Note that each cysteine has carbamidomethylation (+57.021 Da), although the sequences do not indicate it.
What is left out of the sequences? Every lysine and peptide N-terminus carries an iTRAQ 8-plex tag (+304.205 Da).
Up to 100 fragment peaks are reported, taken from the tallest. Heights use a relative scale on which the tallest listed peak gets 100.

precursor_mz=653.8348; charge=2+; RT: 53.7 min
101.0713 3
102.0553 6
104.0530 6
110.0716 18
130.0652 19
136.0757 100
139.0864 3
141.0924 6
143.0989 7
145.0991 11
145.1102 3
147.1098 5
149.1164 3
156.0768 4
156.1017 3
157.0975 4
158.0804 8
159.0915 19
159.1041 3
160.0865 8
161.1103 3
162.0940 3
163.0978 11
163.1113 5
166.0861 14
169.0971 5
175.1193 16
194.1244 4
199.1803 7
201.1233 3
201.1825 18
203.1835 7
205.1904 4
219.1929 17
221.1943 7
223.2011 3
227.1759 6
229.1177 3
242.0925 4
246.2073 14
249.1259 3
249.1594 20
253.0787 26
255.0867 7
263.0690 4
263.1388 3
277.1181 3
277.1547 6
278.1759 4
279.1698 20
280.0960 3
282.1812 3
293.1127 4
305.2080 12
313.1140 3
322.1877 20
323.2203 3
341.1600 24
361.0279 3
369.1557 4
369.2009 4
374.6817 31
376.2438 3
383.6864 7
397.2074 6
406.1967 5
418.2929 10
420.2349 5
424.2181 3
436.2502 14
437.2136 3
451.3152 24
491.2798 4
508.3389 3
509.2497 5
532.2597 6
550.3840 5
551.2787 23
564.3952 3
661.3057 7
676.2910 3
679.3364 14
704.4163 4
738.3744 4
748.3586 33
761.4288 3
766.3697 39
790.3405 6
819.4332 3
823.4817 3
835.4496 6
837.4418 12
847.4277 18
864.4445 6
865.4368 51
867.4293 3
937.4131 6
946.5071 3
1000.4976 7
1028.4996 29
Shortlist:
  MDQSVYIF 0.99
Modified residues: only the fixed ones
Elemental formula: C53[13C]7H91N12[15N]O17S
Theoretical neutral mass: 1305.6582 Da
Share of listed intensity explained: 38%
Bonds covered: 7 of 7
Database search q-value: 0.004
Protein's organism: Penaeus vannamei
Measured neutral mass: 1305.655 Da
Stretches of unproven order: none
Fragment assignments: 166.0861 y1 | 279.1698 y2 | 436.2502 b1 | 551.2787 b2 | 679.3364 b3 | 766.3697 b4 | 865.4368 b5 | 1028.4996 b6 | 738.3744 y6-H2O | 748.3586 b4-H2O | 847.4277 b5-H2O | 837.4418 a5 | 101.0713 immonium Q | 104.0530 immonium M | 136.0757 immonium Y

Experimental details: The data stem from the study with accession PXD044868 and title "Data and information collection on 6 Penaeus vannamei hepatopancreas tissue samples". organism=Penaeus vannamei. Sample conditions: material: hepatopancreas; treatment: white spot syndrome virus infection; time: 12 h post infection. Digestion of the proteins employed trypsin. The data come from Q Exactive HF.